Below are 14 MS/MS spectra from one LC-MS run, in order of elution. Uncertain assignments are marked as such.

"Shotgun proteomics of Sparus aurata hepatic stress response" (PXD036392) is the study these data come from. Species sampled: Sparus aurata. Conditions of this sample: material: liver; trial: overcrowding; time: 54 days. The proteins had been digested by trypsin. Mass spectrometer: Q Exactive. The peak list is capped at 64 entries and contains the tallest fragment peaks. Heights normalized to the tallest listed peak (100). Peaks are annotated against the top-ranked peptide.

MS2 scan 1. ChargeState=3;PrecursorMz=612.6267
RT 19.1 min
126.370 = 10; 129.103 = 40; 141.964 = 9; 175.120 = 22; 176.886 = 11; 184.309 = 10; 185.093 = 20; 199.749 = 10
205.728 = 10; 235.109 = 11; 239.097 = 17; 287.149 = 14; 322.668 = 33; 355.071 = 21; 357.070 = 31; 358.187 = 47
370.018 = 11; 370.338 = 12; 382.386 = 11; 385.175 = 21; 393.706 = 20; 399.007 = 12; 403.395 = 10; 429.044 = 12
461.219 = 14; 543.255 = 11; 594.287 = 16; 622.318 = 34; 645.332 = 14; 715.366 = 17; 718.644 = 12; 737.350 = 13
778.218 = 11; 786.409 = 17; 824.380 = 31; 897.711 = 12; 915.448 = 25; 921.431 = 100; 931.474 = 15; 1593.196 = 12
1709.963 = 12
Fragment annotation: y1 +R (175.120); y6 (622.318); y7 +D (737.350); y8 +S (824.380); y9 +P (921.431); y9++ (461.219); b5++ (287.149); b6++ +A (322.668); b7 +A (715.366); b7++ (358.187); b8 +A (786.409); b8++ (393.706); b9 +E (915.448); b3-H2O (385.175); int PS (185.093)
Proposed peptide: HQHAVAAAEPSDTSTSAR (high, 99%)
Chemical formula: C74H118N26O29
Error: +1.3 ppm
Bond coverage: 9 of 17
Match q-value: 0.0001
Protein match: C-Jun-amino-terminal kinase-interacting protein 4 (SPAG9, A0A671VZD7)
Position in protein: 178-195

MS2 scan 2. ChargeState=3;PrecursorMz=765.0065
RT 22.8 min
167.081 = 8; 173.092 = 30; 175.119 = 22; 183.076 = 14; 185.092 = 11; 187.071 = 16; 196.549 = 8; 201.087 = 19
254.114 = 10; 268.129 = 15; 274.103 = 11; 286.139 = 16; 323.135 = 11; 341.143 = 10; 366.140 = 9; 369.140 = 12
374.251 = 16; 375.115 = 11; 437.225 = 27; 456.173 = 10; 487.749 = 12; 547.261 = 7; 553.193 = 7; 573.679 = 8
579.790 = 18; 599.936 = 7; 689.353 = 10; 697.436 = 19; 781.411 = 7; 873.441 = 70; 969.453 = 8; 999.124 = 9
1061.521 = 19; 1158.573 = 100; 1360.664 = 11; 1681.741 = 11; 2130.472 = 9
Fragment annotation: y1 +R (175.119); y3 +AK (374.251); y6 +AED (689.353); y8 +PS (873.441); y8++ (437.225); y9++ +T (487.749); y10 +S (1061.521); y11 +P (1158.573); y11++ (579.790); y13 +TT (1360.664); b2 +EA (201.087); b2-H2O (183.076); b3-H2O (254.114); b4-H2O (369.140); b5-H2O (456.173); a2 (173.092); int PS-H2O (167.081); int PS (185.092); int AD (187.071); int TPS-H2O (268.129); int ADS (274.103); int TPS (286.139); int DSDG (375.115)
Proposed peptide: EAADSDGDATTTPSTPSAEDAKR (fairly high, 90%)
Chemical formula: C90H145N27O43
Error: -0.6 ppm
Bond coverage: 9 of 22
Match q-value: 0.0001
Protein match: H/ACA ribonucleoprotein complex subunit DKC1 (dkc1, A0A671YGE6)
Position in protein: 461-483

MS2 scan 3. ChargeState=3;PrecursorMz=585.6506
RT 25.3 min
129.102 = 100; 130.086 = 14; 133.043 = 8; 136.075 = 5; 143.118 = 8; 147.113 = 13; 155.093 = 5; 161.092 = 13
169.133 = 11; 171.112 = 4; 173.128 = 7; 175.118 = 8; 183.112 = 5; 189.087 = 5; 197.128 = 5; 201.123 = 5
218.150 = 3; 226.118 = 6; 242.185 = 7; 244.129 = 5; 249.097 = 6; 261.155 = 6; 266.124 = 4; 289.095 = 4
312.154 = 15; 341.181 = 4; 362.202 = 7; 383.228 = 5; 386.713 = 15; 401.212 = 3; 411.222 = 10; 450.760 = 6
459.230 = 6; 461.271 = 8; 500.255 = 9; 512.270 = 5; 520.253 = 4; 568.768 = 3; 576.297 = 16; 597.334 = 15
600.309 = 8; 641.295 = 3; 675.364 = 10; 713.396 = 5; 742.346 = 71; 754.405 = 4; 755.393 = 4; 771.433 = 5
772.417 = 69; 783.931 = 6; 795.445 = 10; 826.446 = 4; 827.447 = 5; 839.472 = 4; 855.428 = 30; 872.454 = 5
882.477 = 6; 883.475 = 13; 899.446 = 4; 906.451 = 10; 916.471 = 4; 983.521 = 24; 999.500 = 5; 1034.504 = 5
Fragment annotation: y1 +K (147.113); y2 +N (261.155); y3 +T (362.202); y4 +V (461.271); y5 +D (576.297); y6 +V (675.364); y7 +P (772.417); y7++ (386.713); y8++ +K (450.760); y15++ (783.931); y16++ +S (827.447); b2 +TS (189.087); b5 +GGR (459.230); b8 +PAD (742.346); b9 +L (855.428); b10 +K (983.521); y1-H2O (129.102); y1-NH3 (130.086); y2-NH3 (244.129); y7-H2O (754.405); y7-NH3 (755.393); a2 (161.092); int PV-CO (169.133); int VT-CO (173.128); int VT-H2O (183.112); int PV (197.128); int VT (201.123); int LK (242.185); int PVD (312.154); int PVDV (411.222); int PVDVT (512.270)
Proposed peptide: TSGGRPADLKPVDVTNK (high, 99%)
Chemical formula: C74H127N23O26
Error: -1.3 ppm
Bond coverage: 12 of 16
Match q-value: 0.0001
Protein match: Caldesmon 1b (A0A671WYI9)
Position in protein: 387-403

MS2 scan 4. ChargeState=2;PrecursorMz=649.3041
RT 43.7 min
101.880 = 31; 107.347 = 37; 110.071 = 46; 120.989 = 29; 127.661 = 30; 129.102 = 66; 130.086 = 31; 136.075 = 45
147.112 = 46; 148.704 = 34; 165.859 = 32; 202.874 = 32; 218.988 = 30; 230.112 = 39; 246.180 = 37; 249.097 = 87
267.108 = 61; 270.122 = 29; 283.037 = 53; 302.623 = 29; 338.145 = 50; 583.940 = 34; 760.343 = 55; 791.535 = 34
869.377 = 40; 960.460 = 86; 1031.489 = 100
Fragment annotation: y5 (760.343); y7 +SI (960.460); y8 +A (1031.489); b2 +EH (267.108); b3 +A (338.145); b2-H2O (249.097); immonium H (110.071); immonium Y (136.075)
Proposed peptide: EHASIYQMYR (fairly high, 90%)
Chemical formula: C57H84N16O17S
Error: +1.2 ppm
Bond coverage: 3 of 9
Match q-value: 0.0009
Protein match: Zgc:162396 (zgc:162396, A0A671VYS5)
Position in protein: 10-19

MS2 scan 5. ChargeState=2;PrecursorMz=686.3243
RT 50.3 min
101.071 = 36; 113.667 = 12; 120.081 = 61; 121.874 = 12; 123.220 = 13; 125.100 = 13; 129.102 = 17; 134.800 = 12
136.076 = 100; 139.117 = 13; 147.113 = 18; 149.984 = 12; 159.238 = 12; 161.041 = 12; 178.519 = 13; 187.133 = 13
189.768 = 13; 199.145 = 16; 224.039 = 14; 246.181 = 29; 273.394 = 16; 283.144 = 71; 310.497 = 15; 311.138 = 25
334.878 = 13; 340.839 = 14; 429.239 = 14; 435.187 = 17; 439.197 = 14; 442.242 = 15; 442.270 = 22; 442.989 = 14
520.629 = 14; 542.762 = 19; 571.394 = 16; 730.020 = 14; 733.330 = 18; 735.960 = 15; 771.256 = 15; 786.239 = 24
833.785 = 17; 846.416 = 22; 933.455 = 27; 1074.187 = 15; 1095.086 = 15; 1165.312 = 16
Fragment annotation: y1 +K (147.113); y2 +V (246.181); y6 (733.330); y7 +L (846.416); y8 +S (933.455); b2 +FY (311.138); b3 +Q (439.197); y1-H2O (129.102); a2 (283.144); immonium Q (101.071); immonium F (120.081); immonium Y (136.076)
Proposed peptide: FYQSLEENDVK (high, 99%)
Chemical formula: C61H90N14O22
Error: -1.0 ppm
Bond coverage: 6 of 10
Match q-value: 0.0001
Protein match: Mesencephalic astrocyte-derived neurotrophic factor (MANF, A0A671W811)
Position in protein: 38-48

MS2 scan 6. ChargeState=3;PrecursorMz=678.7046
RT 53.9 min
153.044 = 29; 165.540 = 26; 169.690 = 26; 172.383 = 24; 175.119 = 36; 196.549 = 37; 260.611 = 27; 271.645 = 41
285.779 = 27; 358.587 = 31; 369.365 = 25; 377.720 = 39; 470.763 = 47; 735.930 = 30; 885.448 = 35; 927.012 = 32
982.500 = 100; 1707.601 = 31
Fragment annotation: y1 +R (175.119); y9 (885.448); y10 +P (982.500); b5++ (271.645); b7++ +LV (377.720)
Proposed peptide: HAVPHLVANLPGGGQSQPVR (fairly high, 90%)
Chemical formula: C89H144N30O25
Error: +0.0 ppm
Bond coverage: 5 of 19
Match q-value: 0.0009
Protein match: Catenin delta 1 (CTNND1, A0A671YTA6)
Position in protein: 691-710

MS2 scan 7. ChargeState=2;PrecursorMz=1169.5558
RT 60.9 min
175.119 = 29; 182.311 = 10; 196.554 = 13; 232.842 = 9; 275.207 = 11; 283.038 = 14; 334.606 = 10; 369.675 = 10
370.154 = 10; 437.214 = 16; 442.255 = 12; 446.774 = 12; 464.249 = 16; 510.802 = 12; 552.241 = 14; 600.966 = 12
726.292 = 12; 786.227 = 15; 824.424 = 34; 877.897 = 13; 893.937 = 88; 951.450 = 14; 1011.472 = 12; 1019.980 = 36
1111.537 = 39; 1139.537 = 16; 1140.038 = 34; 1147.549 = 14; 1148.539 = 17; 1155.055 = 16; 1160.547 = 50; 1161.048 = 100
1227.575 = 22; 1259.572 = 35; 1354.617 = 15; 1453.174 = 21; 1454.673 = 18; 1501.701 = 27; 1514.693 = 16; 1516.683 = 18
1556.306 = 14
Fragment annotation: y1 +R (175.119); y7 (824.424); y10 +GTE (1111.537); y12 +NE (1354.617); y15++ +IYR (893.937); y16++ +D (951.450); y17++ +H (1019.980); b4 (437.214); b5 +D (552.241); b10 (1227.575); b13 +GTE (1514.693); y17-NH3++ (1011.472); prec-H2O++ (1160.547); prec-NH3++ (1161.048)
Proposed peptide: LGEHDIYRNEGTEQFISSSR (fairly high, 90%)
Chemical formula: C99H152N30O36
Error: -0.6 ppm
Bond coverage: 7 of 19
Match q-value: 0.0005

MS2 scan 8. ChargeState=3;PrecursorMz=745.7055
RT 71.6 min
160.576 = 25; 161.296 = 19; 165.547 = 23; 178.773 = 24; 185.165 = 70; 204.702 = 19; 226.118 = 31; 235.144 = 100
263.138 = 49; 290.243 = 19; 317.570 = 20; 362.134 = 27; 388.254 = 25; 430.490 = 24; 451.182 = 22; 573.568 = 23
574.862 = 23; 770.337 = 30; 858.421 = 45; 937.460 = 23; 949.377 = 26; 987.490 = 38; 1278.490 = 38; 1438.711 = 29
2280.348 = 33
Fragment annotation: y3 +LQK (388.254); y7 (858.421); y17++ (937.460); b2 +YV (263.138); a2 (235.144)
Proposed peptide: YVVGSVLSEGEEKPDEELQK (low, 60%)

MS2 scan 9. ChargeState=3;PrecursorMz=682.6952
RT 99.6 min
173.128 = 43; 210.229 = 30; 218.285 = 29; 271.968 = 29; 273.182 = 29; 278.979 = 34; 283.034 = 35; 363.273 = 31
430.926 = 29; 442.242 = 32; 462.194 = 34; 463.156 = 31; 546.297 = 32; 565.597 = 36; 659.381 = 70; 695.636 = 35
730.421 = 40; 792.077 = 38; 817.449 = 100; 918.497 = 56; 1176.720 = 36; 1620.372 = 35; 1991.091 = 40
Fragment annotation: y5 (546.297); y6 +L (659.381); y7 +A (730.421); y8 +S (817.449); y9 +T (918.497)
Proposed peptide: INKEDNVMAITSALQTAAR (fairly high, 90%)
Chemical formula: C85H148N26O30S
Error: +3.0 ppm
Bond coverage: 5 of 18
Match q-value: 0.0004
Protein match: Dolichyl-diphosphooligosaccharide--protein glycosyltransferase subunit 2 (RPN2, A0A671Z421)
Position in protein: 152-170

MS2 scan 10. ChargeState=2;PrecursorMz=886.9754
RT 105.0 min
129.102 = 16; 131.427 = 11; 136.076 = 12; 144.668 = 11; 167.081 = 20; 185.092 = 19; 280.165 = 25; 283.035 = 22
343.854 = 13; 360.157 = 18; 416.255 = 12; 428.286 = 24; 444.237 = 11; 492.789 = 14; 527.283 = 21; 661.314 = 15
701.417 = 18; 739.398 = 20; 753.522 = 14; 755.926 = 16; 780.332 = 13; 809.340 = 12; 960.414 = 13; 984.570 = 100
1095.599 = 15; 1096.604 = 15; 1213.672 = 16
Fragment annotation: y6 (701.417); y9 +PSV (984.570); y9++ (492.789); y11 +TQ (1213.672); y14++ +PSL (755.926); b3 +FDP (360.157); b6 +SLT (661.314); y1-H2O (129.102); y10-NH3 (1095.599); int PS-H2O (167.081); int PS (185.092); int PSLTQ (527.283); y10-NH3 iso1 (1096.604)
Proposed peptide: FDPSLTQPSVIVQDVK (fairly high, 90%)
Chemical formula: C80H129N19O26
Error: +0.4 ppm
Bond coverage: 6 of 15
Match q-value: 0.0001
Protein match: Haloacid dehalogenase-like hydrolase domain-containing 5 (HDHD5, A0A671U0D4)
Position in protein: 424-439

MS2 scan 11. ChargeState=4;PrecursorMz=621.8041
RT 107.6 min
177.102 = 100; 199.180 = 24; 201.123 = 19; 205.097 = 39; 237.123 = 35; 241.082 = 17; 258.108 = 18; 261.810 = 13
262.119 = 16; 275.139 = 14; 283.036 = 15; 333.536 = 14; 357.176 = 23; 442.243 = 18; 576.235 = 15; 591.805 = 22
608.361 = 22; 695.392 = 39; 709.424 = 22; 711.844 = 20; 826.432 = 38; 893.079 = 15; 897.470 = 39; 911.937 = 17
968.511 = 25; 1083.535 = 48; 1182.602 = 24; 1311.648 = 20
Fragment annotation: y5 (608.361); y6 +S (695.392); y7 +M (826.432); y8 +A (897.470); y9 +A (968.511); y10 +D (1083.535); y11 +V (1182.602); y11++ (591.805); y12 +E (1311.648); b2 +GF (205.097); b3 +G (262.119); y13-NH3++ (711.844); a2 (177.102); int VT (201.123); int QE (258.108); int VQE (357.176)
Proposed peptide: GFGFVTYSSVQEVDAAMSARPHK (fairly high, 90%)
Chemical formula: C110H166N30O34S
Error: -1.2 ppm
Bond coverage: 10 of 22
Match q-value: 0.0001
Protein match: Heterogeneous nuclear ribonucleoprotein A1b (HNRNPA1L2, A0A671X7L2)
Position in protein: 55-77

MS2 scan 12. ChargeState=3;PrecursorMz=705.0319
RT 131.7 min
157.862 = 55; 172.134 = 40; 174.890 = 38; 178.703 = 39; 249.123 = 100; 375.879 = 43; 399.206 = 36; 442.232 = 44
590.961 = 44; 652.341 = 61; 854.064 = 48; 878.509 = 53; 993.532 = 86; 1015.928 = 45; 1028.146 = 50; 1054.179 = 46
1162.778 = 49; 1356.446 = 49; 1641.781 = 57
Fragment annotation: y5 (652.341); y7 +LI (878.509); y8 +D (993.532); a2 (249.123)
Proposed peptide: EFISELNSTVDLIEYGRK (low, 60%)

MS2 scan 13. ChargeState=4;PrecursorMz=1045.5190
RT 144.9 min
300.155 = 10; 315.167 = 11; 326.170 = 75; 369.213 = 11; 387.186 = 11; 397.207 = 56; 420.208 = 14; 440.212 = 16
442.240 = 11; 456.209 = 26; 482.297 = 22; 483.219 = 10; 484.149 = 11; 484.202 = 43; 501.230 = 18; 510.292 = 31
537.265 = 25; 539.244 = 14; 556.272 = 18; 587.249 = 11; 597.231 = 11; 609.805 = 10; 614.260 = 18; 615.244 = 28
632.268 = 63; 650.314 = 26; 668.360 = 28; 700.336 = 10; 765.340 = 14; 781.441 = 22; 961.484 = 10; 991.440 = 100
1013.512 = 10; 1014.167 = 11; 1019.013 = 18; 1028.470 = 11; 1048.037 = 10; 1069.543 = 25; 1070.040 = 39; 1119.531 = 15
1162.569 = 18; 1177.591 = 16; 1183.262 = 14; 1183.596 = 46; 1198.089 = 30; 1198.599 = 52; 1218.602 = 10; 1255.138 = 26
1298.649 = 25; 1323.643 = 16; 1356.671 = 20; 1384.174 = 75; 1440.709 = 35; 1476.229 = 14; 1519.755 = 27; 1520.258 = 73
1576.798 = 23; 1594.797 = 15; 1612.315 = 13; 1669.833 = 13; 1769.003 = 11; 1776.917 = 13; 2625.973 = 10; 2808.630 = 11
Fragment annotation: y4 (420.208); y6 +MV (650.314); y7 +D (765.340); y9 +PE (991.440); y10 +K (1119.531); y11 +V (1218.602); y11++ (609.805); y18++ (1019.013); y19++ +T (1069.543); y21++ +AD (1162.569); y22++ +A (1198.089); y26++ (1384.174); y27++ +L (1440.709); y28++ +A (1476.229); y29++ +S (1519.755); y29+++ (1013.512); y34+++ (1183.262); b4 (387.186); b5 +N (501.230); b6 +M (632.268); b10 (1028.470); b24++ (1198.599); b31++ (1594.797); y3-H2O (315.167); y17-H2O++ (961.484); b5-H2O (483.219); b5-NH3 (484.202); b6-H2O (614.260); b6-NH3 (615.244); int LDA (300.155); int PLD (326.170); int PLDA (397.207); int PLDAL (510.292); y19++ iso1 (1070.040); y34+++ iso1 (1183.596); y29++ iso1 (1520.258)
Proposed peptide: TDLGNMPLDALSALGDSLAADTPRPELPEVKPEDMVSEGK (fairly high, 90%)
Chemical formula: C178H292N46O65S2
Error: +1.7 ppm
Bond coverage: 19 of 39
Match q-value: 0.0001
Protein match: Calpastatin (cast, A0A671UB59)
Position in protein: 553-592

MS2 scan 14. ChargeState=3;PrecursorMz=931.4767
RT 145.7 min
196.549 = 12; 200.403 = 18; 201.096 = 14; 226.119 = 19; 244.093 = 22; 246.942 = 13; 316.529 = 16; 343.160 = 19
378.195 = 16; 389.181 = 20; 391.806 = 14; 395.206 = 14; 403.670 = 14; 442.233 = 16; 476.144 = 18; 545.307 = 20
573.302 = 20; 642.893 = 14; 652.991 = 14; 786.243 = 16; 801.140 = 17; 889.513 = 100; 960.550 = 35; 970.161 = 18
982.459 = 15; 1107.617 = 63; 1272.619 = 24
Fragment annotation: y8 (889.513); y9 +A (960.550); y10 +F (1107.617); b12 (1272.619); int LND (343.160); int PQY (389.181); int NDMD (476.144); int PQYLA (573.302)
Proposed peptide: AGLTLNDMDLVEVNEAFAPQYLAVAK (low, 60%)